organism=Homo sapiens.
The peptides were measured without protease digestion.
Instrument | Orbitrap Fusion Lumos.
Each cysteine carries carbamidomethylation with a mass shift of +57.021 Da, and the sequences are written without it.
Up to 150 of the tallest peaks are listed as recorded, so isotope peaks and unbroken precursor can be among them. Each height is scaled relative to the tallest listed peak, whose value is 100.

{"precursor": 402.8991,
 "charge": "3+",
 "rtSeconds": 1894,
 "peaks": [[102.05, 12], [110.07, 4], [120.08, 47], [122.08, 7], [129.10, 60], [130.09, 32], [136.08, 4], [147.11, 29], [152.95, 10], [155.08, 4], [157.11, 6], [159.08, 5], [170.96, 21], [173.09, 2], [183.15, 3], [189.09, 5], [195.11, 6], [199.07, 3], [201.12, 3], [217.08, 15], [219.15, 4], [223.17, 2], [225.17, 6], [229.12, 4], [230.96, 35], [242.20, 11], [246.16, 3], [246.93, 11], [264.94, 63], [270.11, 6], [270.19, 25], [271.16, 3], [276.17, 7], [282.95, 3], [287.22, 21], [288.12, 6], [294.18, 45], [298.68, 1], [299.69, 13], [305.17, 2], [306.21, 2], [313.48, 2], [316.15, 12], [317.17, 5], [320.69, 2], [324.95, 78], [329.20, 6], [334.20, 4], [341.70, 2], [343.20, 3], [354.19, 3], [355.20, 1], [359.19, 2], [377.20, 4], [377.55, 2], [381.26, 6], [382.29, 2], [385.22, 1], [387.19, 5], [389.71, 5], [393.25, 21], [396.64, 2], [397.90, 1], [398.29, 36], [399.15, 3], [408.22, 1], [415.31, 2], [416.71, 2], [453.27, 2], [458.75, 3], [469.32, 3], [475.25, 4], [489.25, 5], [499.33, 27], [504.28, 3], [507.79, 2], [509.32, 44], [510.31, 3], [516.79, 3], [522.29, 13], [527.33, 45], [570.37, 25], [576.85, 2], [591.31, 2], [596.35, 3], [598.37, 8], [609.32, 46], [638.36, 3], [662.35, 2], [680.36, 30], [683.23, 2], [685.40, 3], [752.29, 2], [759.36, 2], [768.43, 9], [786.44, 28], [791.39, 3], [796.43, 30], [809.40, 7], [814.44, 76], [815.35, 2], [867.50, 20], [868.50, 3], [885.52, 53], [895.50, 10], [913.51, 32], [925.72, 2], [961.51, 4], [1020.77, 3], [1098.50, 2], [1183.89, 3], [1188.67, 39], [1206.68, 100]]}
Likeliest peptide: RLKEASEVFK
Confidence in the match: secure
PTMs: none | Molecular formula: C54H91N15O16 | Share of listed intensity explained: 68% | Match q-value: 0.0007 | From protein: N-alpha-acetyltransferase 16, NatA auxiliary subunit (NAA16, Q6N069) | Residues: 239-248 | Taxon: Homo sapiens | Observed mass: 1205.675 Da | Residues whose order the peaks leave open: R1-L2
Matched peaks:
102.05  Imm-E
120.08  Imm-F
129.10  y1-H2O
130.09  y1-NH3
147.11  y1
159.08  internal AS
189.09  internal SE-CO
199.07  internal SE-H2O
201.12  internal EV-CO
217.08  internal SE
229.12  internal EV
242.20  a2
270.11  internal EAS-H2O
270.19  b2
276.17  y2-H2O
288.12  internal EAS
294.18  y2
299.69  b5++
305.17  y5++
316.15  internal SEV
334.20  b6-H2O++
343.20  b6++
381.26  b3-NH3
387.19  internal ASEV
393.25  y3
398.29  b3
499.33  a4
504.28  y4-H2O
509.32  b4-H2O
510.31  b4-NH3
522.29  y4
527.33  b4
570.37  a5
591.31  y5-H2O
598.37  b5
609.32  y5
662.35  y6-H2O
680.36  y6
685.40  b6
786.44  a7
791.39  y7-H2O
796.43  b7-H2O
809.40  y7
814.44  b7
885.52  a8
895.50  b8-H2O
913.51  b8
1206.68  prec